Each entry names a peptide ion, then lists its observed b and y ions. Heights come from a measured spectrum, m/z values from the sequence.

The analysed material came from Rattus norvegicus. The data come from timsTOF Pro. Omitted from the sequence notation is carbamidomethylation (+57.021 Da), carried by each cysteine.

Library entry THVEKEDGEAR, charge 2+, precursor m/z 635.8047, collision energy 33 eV
• 239.114,51 b2
• 432.220,45 y4
• 467.225,38 b4
• 547.247,95 y5
• 676.290,58 y6
• 724.362,59 b6
• 804.385,100 y7
• 839.389,44 b7
• 933.427,10 y8
• 1025.453,21 b9
• 1032.496,63 y9

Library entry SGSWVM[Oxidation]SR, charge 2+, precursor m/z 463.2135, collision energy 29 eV
• 232.093,49 b3
• 262.151,54 y2
• 409.186,47 y3
• 418.172,50 b4
• 508.255,84 y4
• 694.334,100 y5
• 781.366,30 y6
• 838.388,25 y7

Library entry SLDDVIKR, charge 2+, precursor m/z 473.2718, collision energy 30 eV
• 201.123,27 b2
• 303.214,15 y2
• 416.298,33 y3
• 431.177,25 b4
• 515.366,61 y4
• 630.393,27 y5
• 745.420,100 y6
• 858.504,12 y7

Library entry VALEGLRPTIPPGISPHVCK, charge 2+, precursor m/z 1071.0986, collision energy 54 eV
• 413.239,45 b4
• 640.324,100 y5
• 897.461,23 y8
• 1050.631,66 b10
• 1091.567,58 y10
• 1305.698,9 y12
• 1501.874,20 b15

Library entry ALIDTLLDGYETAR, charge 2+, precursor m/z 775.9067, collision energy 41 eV
• 298.213,27 b3
• 347.204,43 y3
• 413.239,47 b4
• 476.246,19 y4
• 627.371,9 b6
• 696.331,96 y6
• 811.358,100 y7
• 912.504,52 b9
• 924.442,21 y8
• 1037.526,6 y9
• 1075.567,13 b10
• 1253.601,31 y11

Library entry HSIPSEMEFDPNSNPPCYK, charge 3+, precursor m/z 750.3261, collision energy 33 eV
• 338.182,56 b3
• 456.200,48 b8^2
• 490.219,23 y8^2
• 538.745,100 y9^2
• 567.260,16 y4
• 587.248,47 b10^2
• 596.259,39 y10^2
• 635.774,40 b11^2
• 651.310,4 b6
• 664.312,38 y5
• 692.796,45 b12^2
• 734.314,37 y12^2
• 736.312,36 b13^2
• 778.355,9 y6
• 782.350,32 b7
• 865.387,22 y7
• 911.393,19 b8
• 979.430,30 y8
• 1058.461,6 b9
• 1076.483,31 y9
• 1173.488,52 b10
• 1191.510,24 y10
• 1338.578,29 y11

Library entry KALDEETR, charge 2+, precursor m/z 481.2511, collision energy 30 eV
• 200.139,99 b2
• 276.167,92 y2
• 405.209,70 y3
• 534.252,100 y4
• 649.279,97 y5
• 686.336,87 b6
• 762.363,83 y6
• 833.400,70 y7

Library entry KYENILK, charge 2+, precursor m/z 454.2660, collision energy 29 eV
• 260.197,39 y2
• 292.166,10 b2
• 373.281,43 y3
• 421.208,46 b3
• 487.324,45 y4
• 535.251,70 b4
• 616.366,100 y5
• 648.335,42 b5
• 761.419,36 b6
• 779.430,46 y6

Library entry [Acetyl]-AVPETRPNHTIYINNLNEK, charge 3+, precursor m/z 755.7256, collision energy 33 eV
• 276.155,62 y2
• 522.765,54 b9^2
• 573.289,53 b10^2
• 617.325,20 y5
• 629.831,14 b11^2
• 696.367,32 b6
• 711.362,34 b12^2
• 731.368,16 y6
• 767.904,26 b13^2
• 824.926,26 b14^2
• 844.452,23 y7
• 913.979,21 y15^2
• 978.500,45 y16^2
• 995.511,27 b17^2
• 1007.516,41 y8
• 1027.027,100 y17^2
• 1044.522,13 b9
• 1060.032,52 b18^2
• 1120.600,30 y9